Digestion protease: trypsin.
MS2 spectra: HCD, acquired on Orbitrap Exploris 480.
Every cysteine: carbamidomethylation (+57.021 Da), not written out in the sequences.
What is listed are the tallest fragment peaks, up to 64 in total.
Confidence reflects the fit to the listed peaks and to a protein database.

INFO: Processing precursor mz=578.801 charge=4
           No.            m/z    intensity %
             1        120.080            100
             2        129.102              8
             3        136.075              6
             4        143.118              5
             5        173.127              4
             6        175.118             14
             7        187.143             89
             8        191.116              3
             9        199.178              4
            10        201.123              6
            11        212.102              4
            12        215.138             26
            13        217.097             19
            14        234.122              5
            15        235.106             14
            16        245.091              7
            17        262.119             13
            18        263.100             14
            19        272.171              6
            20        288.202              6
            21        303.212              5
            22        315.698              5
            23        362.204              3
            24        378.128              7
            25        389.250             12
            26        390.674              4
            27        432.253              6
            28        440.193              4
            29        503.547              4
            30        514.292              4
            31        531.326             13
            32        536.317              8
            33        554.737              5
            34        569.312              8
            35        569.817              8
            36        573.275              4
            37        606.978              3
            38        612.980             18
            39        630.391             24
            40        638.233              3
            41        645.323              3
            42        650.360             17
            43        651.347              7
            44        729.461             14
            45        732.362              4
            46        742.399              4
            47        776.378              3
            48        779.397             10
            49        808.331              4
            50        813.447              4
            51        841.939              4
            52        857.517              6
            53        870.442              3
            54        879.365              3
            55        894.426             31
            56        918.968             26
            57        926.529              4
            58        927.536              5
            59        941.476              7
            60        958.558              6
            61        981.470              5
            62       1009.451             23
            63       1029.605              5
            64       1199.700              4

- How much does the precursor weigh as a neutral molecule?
  The value is 2311.175 Da, the product of (m/z − 1.00728) and 4.

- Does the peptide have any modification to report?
  No reportable modification.

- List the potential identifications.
  TLFNPGCDHAGIATQVVVEKR, 0.99

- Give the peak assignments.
  imm. F 120.080; y1+ 175.118; a2+ 187.143; NP internal 212.102; b2+ 215.138; FN-CO internal 234.122; FN internal 262.119; y2+ 303.212; y5++ 315.698; b3+ 362.204; y3+ 432.253; y4-NH3+ 514.292; y4+ 531.326; y17+++ 612.980; y5+ 630.391; PGCDHA internal 638.233; y6+ 729.461; y15++ 841.939; y7+ 857.517; y16++ 870.442; y17++ 918.968; y8+ 958.558; y9+ 1029.605; y11+ 1199.700

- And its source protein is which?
  Valine--tRNA ligase (glp-4, Q9U1Q4), residues 158 to 178.